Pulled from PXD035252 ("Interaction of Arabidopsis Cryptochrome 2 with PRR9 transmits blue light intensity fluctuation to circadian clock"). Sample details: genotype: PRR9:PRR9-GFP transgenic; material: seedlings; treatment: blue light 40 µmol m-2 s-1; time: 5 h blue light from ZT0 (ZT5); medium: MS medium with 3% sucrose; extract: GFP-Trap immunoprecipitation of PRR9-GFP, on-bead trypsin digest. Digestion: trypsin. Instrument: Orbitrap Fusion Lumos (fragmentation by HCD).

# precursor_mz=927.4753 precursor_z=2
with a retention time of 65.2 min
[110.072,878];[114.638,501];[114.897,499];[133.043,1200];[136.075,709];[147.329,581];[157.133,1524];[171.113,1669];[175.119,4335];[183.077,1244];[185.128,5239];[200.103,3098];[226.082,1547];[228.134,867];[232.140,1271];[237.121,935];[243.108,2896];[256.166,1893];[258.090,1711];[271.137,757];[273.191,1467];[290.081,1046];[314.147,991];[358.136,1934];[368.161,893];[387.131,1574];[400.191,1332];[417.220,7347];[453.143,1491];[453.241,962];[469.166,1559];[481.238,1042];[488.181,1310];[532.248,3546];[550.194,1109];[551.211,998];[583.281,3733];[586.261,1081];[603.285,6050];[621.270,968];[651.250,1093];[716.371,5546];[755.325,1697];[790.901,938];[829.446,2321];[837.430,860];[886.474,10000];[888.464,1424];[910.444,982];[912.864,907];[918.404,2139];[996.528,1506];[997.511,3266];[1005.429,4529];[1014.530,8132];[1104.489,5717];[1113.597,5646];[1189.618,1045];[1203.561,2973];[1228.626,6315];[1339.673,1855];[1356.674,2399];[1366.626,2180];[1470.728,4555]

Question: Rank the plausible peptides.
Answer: LAAQNQDVQGLLADNQR - 0.99

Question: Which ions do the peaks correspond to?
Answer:
157.133	a2
171.113	GL internal
175.119	y1
185.128	b2
200.103	AQ internal
228.134	VQ internal
243.108	QN internal
256.166	b3
314.147	AQN internal
358.136	NQD internal
400.191	y3-NH3
417.220	y3
481.238	b5-NH3
532.248	y4
586.261	y5-NH3
603.285	y5
716.371	y6
829.446	y7
886.474	y8
996.528	y9-H2O
997.511	y9-NH3
1014.530	y9
1113.597	y10
1228.626	y11
1356.674	y12
1470.728	y13

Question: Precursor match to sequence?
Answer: Calculation gives m/z 927.4768, hence an error of -1.7 ppm.

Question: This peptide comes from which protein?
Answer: Protein FLX-like 1 (FLXL1, Q93V84), residues 74 to 90; the same sequence is also encoded elsewhere (other genes: 3).

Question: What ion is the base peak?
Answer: It is y8 at m/z 886.474: the last 8 residues (GLLADNQR), charge 1+.